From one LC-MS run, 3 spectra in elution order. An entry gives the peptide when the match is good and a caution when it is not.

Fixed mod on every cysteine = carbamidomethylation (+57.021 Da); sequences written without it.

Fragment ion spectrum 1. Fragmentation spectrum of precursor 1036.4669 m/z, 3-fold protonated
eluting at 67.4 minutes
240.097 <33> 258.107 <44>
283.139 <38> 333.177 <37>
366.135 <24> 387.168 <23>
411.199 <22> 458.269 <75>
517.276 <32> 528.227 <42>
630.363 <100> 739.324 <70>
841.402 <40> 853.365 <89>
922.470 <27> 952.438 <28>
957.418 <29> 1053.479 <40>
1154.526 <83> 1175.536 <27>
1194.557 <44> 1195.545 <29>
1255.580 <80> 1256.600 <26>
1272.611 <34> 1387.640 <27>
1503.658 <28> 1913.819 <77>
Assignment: EQFCPPPPQIPNAQN(+0.98)MTTTVNYQDGEK at M+2 (possible, 40%); EQFCPPPPQIPN(+0.98)AQNMTTTVNYQDGEK at M+2 (unlikely, 20%); EQFCPPPPQIPNAQ(+0.98)NMTTTVNYQDGEK at M+2 (unlikely, 15%); EQFCPPPPQIPNAQNMTTTVNYQDGEK at M+3 (unlikely, 15%)
Either deamidation, or the instrument picked a heavier isotope.
Taxon: Homo sapiens
Observed mass: 3106.379 Da (M+2 peak)
Matched peaks (first sequence):
b2-H2O	240.097
b2	258.107
int(PNA)	283.139
y3	333.177
b3-H2O	387.168
int(PNAQ)	411.199
int(PPPPQ)	517.276
int(PPPPQI)	630.363
y6	739.324
y7	853.365
y8	952.438
y9	1053.479
y10	1154.526
b10	1194.557
y11	1255.580
b12-H2O	1387.640

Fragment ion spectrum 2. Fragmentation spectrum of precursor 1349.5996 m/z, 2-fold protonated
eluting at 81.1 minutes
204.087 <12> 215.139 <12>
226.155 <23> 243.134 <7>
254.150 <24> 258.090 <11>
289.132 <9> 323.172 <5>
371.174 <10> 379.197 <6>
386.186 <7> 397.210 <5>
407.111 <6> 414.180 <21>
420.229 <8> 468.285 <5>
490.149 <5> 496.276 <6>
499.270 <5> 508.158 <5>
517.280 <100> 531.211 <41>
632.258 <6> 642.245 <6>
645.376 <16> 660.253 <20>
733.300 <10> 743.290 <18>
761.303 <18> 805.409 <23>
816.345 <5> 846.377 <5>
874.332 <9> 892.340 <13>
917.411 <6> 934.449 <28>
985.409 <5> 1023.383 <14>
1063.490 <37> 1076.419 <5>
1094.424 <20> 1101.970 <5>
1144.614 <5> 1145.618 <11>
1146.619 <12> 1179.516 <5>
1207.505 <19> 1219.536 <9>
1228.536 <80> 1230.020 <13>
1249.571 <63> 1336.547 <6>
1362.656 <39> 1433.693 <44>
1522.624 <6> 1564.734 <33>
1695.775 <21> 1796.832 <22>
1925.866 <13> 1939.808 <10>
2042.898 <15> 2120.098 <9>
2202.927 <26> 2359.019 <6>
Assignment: ELPGVCN(+0.98)ETMMALWEECKPCLK at M+2 (likely, 80%); ELPGVCNETMMALWEECKPCLK at M+3 (unlikely, 10%)
Either deamidation, or the instrument picked a heavier isotope.
Taxon: Homo sapiens
Observed mass: 2697.185 Da (M+2 peak)
Matched peaks (first sequence):
a2	215.139
int(KP)	226.155
b2	243.134
int(PGV)	254.150
int(PC)	258.090
int(CK)	289.132
int(PCL)	371.174
b4-H2O	379.197
int(CKP)	386.186
b4	397.210
int(PGVC)	414.180
y3	420.229
a5	468.285
b5	496.276
y4-H2O	499.270
y4	517.280
y5	645.376
y6	805.409
y7	934.449
y8	1063.490
y9	1249.571
y10	1362.656
y11	1433.693
y12	1564.734
y13	1695.775
y14	1796.832
y15	1925.866

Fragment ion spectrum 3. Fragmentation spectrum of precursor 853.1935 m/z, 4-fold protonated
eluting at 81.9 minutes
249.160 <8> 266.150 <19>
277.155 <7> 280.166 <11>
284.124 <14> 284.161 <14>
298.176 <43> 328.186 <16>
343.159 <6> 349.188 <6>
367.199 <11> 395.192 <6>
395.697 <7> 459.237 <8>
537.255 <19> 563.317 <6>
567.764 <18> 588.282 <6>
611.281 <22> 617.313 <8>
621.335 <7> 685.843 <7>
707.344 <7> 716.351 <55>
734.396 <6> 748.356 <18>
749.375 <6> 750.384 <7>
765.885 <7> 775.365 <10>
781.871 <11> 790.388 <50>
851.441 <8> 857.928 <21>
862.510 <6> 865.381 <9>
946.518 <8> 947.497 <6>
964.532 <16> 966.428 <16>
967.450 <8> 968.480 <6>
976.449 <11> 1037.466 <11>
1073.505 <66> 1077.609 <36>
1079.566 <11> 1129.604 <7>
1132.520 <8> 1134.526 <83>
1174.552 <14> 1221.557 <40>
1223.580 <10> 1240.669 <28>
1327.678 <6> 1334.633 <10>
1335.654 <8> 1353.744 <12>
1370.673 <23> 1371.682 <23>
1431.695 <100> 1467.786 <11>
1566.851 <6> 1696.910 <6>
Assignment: SQGLNLHTLLYLGGVEPSVPLSPATN(+0.98)MSAHFR at M+2 (probable, 85%)
Modifications: deamidation on N26
Taxon: Homo sapiens
Observed mass: 3408.745 Da (M+2 peak)
Matched peaks:
y5	617.313
b14++	734.396
y6	748.356
b7	750.384
b8	851.441
b9-H2O	946.518
b9-NH3	947.497
b9	964.532
b10	1077.609
b22-H2O++	1129.604
y10	1132.520
b11	1240.669
b12	1353.744
b14	1467.786
b15	1566.851

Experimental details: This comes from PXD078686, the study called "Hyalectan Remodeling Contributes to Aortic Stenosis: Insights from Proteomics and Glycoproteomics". organism=Homo sapiens. Human aortic valve leaflets from heart transplant donors (controls) and from patients with calcific aortic valve disease, the latter split into noncalcified and calcified regions, were profiled by extracellular matrix proteomics to study hyalectan remodelling. This dataset holds the guanidine hydrochloride (core matrisome) extracts. The peptides result from digestion with trypsin. Mass spectrometer Q Exactive HF, fragmentation HCD.